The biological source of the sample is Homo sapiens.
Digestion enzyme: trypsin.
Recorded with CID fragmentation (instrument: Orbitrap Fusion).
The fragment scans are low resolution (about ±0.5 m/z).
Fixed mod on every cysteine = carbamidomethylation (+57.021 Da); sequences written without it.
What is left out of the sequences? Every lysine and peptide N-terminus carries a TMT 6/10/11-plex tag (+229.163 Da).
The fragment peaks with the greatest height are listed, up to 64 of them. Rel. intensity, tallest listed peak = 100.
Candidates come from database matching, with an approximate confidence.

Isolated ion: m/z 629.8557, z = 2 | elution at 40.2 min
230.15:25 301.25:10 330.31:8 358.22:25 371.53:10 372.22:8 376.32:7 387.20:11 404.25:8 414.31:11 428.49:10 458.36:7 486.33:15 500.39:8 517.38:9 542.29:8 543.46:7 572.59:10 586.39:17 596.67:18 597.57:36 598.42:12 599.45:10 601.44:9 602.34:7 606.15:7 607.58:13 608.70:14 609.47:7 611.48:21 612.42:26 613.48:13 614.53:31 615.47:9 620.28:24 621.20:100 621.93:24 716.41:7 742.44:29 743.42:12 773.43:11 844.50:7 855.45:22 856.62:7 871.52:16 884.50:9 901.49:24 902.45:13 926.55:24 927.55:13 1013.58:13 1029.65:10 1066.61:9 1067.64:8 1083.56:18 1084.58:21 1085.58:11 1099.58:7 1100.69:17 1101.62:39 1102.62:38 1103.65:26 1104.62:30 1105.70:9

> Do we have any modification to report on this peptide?
Negative.

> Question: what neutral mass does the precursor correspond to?
1257.697 Da; that is (m/z − 1.00728) times 2.

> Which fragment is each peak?
404.25 y4, 517.38 y5 +L, 773.43 y7 +QQ, 901.49 y8 +Q, 358.22 b1 +Q, 486.33 b2 +Q, 614.53 b3 +Q, 742.44 b4 +Q, 855.45 b5 +L, 926.55 b6 +A, 1013.58 b7 +S, 1084.58 b8 +A, 500.39 y5-NH3, 884.50 y8-NH3, 1066.61 b8-H2O, 330.31 a1, 458.36 a2, 586.39 a3, 387.20 y4-NH3 or y7(2+), 621.20 precursor-H2O(2+), 615.47 b3 iso1, 743.42 b4 iso1, 856.62 b5 iso1, 902.45 y8 iso1, 927.55 b6 iso1, 1085.58 b8 iso1

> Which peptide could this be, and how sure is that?
QQQQLASAR [near certain]

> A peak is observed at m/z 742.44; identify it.
The ion observed at m/z 742.44 is b4. It represents the first 4 residues (QQQQ), charge 1+.

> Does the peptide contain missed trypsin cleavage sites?
Zero missed sites.

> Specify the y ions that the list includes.
y4, y5, y7 and y8.